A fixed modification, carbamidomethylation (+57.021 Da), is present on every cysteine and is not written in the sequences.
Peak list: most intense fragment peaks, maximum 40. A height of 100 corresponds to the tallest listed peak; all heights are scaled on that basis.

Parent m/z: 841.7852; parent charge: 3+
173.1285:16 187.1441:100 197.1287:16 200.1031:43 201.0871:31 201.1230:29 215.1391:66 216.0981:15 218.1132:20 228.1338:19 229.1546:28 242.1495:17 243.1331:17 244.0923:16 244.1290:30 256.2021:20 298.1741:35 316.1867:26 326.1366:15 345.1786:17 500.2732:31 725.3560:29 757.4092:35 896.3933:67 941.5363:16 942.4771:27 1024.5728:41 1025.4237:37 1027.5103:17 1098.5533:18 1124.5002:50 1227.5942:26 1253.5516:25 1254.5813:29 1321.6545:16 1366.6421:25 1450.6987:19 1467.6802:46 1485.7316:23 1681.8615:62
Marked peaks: 200.1031 (y2-H2O), 1024.5728 (b10-H2O), 757.4092 (b7), 201.0871 (y2-NH3), 942.4771 (y9), 218.1132 (y2), 941.5363 (b9)
Ranking:
  LGKEETVLATVQALQTASHLSQQA	low, 60%
Measured neutral mass: 2522.334 Da

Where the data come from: Sample organism: Mus musculus. Sample details: strain: NOD; material: pancreatic islets. The protease here was trypsin. Spectrometer: timsTOF. These are deconvoluted peaks, so an ion of higher charge, the precursor included, can appear at its 1+ m/z.